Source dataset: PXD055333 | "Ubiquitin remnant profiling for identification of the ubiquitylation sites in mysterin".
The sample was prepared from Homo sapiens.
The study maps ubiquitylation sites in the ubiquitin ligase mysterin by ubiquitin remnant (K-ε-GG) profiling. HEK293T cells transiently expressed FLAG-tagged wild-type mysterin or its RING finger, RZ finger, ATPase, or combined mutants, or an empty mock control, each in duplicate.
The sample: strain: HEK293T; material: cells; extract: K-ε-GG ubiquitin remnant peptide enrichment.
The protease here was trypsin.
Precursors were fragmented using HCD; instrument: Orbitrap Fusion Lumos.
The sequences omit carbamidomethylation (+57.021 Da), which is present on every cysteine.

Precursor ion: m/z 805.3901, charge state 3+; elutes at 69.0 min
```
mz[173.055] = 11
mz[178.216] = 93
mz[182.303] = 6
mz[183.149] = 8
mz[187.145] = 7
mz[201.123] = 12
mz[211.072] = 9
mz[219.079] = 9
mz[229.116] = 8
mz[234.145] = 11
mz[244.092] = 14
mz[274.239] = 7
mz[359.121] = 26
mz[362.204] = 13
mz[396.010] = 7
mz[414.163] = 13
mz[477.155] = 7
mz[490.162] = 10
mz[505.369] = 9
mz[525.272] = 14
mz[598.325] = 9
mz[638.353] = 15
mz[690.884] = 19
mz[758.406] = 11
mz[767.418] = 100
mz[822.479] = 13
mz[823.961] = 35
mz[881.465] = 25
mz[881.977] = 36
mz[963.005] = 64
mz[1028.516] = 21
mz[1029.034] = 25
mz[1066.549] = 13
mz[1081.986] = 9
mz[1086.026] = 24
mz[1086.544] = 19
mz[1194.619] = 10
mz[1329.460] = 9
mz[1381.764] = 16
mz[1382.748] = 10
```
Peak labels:
234.145 → y2
362.204 → y3
525.272 → y4
638.353 → y5
822.479 → y7
1066.549 → y9
1194.619 → y10
767.418 → y12^2+
823.961 → y13^2+
881.465 → y14^2+
963.005 → y15^2+
1028.516 → y16^2+
1086.026 → y17^2+
173.055 → b2
244.092 → b3
359.121 → b4
490.162 → b5
758.406 → y12-H2O^2+
1081.986 → b18-H2O^2+
201.123 → internal-DL-CO
229.116 → internal-DL
Proposed sequence: GDADMYDLPK(+114.04)KEDALLYQSK
Reliability: 80%
Competing matches: GDADMYDLPKK(+114.04)EDALLYQSK [15%]
The site of the modification is ambiguous.
Source protein: Emerin (EMD, P50402); Protein's organism: Homo sapiens; Measured neutral mass: 2413.148 Da